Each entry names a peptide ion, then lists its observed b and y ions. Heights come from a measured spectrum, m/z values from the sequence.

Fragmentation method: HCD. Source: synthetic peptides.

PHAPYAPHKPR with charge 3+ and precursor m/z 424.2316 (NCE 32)
175.119(29) y1
235.119(100) b2
269.166(18) y4^2+
272.172(37) y2
306.156(14) b3
317.693(47) y5^2+
353.211(11) y6^2+
400.267(34) y3
434.743(13) y7^2+
483.269(73) y8^2+
518.788(40) y9^2+
537.326(27) y4
566.272(18) b5
587.317(11) y10^2+
634.378(69) y5
637.309(16) b6
705.415(17) y6
868.479(17) y7
965.532(27) y8

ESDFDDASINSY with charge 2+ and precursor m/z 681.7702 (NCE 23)
182.081(100) y1
217.082(14) b2
269.113(69) y2
383.156(39) y3
496.240(12) y4
583.272(15) y5
594.204(9) b5
654.309(17) y6
709.231(8) b6
780.268(25) b7
867.300(27) b8
980.384(14) b9
1094.427(16) b10

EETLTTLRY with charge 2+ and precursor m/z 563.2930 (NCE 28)
182.081(5) y1
259.092(14) b2
338.182(8) y2
360.140(7) b3
383.727(1) y6^2+
434.250(1) y7^2+
451.266(10) y3
473.224(1) b4
552.314(43) y4
653.362(100) y5
766.446(26) y6
867.493(44) y7
944.505(2) b8
996.536(2) y8

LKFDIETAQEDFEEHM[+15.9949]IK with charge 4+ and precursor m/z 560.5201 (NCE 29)
147.113(25) y1
242.186(26) b2
252.644(10) b4^2+
260.197(13) y2
272.649(5) y4^2+
309.186(5) b5^2+
337.171(3) y5^2+
373.708(13) b6^2+
389.255(7) b3
401.692(6) y6^2+
407.232(19) y3
424.232(10) b7^2+
441.196(12) y10^3+
459.750(8) b8^2+
464.875(7) y11^3+
475.226(28) y7^2+
498.557(8) y12^3+
504.282(59) b4
532.740(39) y8^2+
544.291(31) y4
597.261(74) y9^2+
617.366(45) b5
660.628(5) b16^3+
661.290(100) y10^2+
673.334(29) y5
696.809(89) y11^2+
698.323(14) b17^3+
719.348(6) b12^2+
746.408(43) b6
747.332(92) y12^2+
802.376(20) y6
811.854(13) y13^2+
847.456(23) b7
916.921(4) b15^2+
918.493(9) b8
949.445(16) y7
1064.472(21) y8
1193.514(15) y9

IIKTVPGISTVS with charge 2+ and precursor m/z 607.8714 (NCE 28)
106.050(4) y1
205.118(35) y2
227.175(23) b2
306.166(3) y3
355.270(6) b3
393.198(7) y4
411.776(20) b8^2+
455.292(13) b9^2+
456.318(8) b4
505.816(9) b10^2+
555.386(34) b5
563.304(3) y6
652.439(3) b6
660.356(100) y7
709.461(14) b7
759.425(3) y8
822.545(23) b8
909.577(11) b9
988.567(22) y10
1010.624(27) b10

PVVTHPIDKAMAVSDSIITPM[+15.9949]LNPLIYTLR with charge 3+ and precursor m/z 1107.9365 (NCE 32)
175.119(25) y1
197.128(21) b2
296.197(13) b3
389.251(7) y3
397.245(11) b4
534.303(47) b5
552.314(30) y4
630.842(23) b12^2+
665.398(12) y5
673.879(50) y11^2+
680.376(21) b13^2+
723.892(9) b14^2+
724.403(22) y12^2+
744.440(11) b7
781.406(24) b15^2+
824.922(42) b16^2+
859.467(20) b8
875.535(54) y7
881.464(24) b17^2+
938.006(12) b18^2+
988.530(11) b19^2+
989.578(25) y8
1058.599(13) b10
1189.640(12) b11
1260.677(13) b12
1346.750(100) y11
1359.745(17) b13
1447.798(49) y12
1560.882(28) y13

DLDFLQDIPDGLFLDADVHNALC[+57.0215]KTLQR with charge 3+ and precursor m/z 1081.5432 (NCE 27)
175.119(17) y1
229.118(8) b2
344.145(27) b3
491.214(14) b4
604.298(15) b5
847.383(10) b7
950.989(12) y16^2+
960.467(8) b8
1036.041(10) y18^2+
1093.555(7) y19^2+
1142.081(100) y20^2+
1198.623(24) y21^2+
1256.137(23) y22^2+
1320.166(14) y23^2+
1339.726(7) y11
1376.708(7) y24^2+

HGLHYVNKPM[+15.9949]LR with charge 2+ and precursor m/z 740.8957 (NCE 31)
175.119(67) y1
195.088(88) b2
308.172(100) b3
532.291(31) y4
587.313(81) y9^2+
608.294(62) b5
672.366(99) y11^2+
707.362(46) b6
774.429(41) y6
873.497(73) y7
949.500(26) b8
1036.561(76) y8
1173.620(66) y9

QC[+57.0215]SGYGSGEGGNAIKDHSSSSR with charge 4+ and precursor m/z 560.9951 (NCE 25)
289.096(7) b2
330.657(1) y6^2+
420.209(4) y12^3+
433.150(3) b4
436.215(2) y4
439.216(14) y13^3+
452.218(1) y8^2+
482.231(9) y14^3+
501.238(28) y15^3+
508.760(4) y9^2+
523.247(4) y5
530.249(19) y16^3+
544.278(7) y10^2+
549.256(100) y17^3+
596.213(5) b5
601.300(6) y11^2+
602.588(1) b18^3+
603.610(18) y18^3+
622.617(23) y19^3+
629.810(10) y12^2+
651.628(54) y20^3+
653.235(6) b6
658.321(52) y13^2+
704.971(4) y21^3+
722.842(9) y14^2+
740.267(3) b7
751.353(17) y15^2+
794.869(6) y16^2+
797.288(4) b8
823.380(8) y17^2+
926.331(1) b9

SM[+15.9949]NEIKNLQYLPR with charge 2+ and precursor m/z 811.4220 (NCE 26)
175.119(6) y1
235.075(10) b2
272.172(59) y2
349.118(7) b3
385.256(31) y3
478.160(57) b4
548.319(23) y4
572.846(8) y9^2+
591.244(32) b5
637.367(7) y10^2+
676.378(36) y5
694.388(54) y11^2+
903.505(82) y7
1031.600(100) y8
1074.525(9) b9
1144.684(43) y9
1273.726(8) y10
1350.672(12) b11

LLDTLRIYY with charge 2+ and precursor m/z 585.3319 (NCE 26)
182.081(18) y1
227.175(41) b2
342.202(11) b3
345.145(15) y2
356.721(2) b6^2+
413.263(4) b7^2+
414.734(1) y6^2+
443.250(4) b4
458.229(1) y3
472.248(1) y7^2+
494.795(5) b8^2+
528.790(2) y8^2+
556.334(1) b5
614.330(9) y4
712.435(7) b6
727.414(9) y5
825.519(19) b7
828.461(17) y6
943.488(100) y7
988.583(15) b8
1056.572(14) y8

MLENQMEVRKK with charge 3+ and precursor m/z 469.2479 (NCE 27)
147.113(5) y1
245.132(13) b2
265.692(1) y4^2+
275.208(1) y2
374.174(1) b3
395.734(1) y6^2+
431.309(3) y3
459.763(3) y7^2+
516.785(22) y8^2+
530.377(4) y4
581.306(100) y9^2+
616.276(1) b5
637.848(90) y10^2+
659.420(7) y5
790.460(7) y6
918.519(2) y7
1032.562(1) y8

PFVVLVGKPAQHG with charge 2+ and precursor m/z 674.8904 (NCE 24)
213.098(28) y2
245.128(46) b2
341.157(4) y3
344.197(76) b3
443.265(57) b4
453.761(5) y9^2+
503.296(9) y10^2+
509.247(42) y5
552.830(30) y11^2+
556.349(66) b5
626.364(8) y12^2+
637.374(29) b12^2+
655.418(42) b6
694.363(100) y7
712.439(7) b7
793.432(64) y8
840.534(12) b8
906.516(51) y9
1005.584(36) y10
1104.652(11) y11
1136.683(16) b11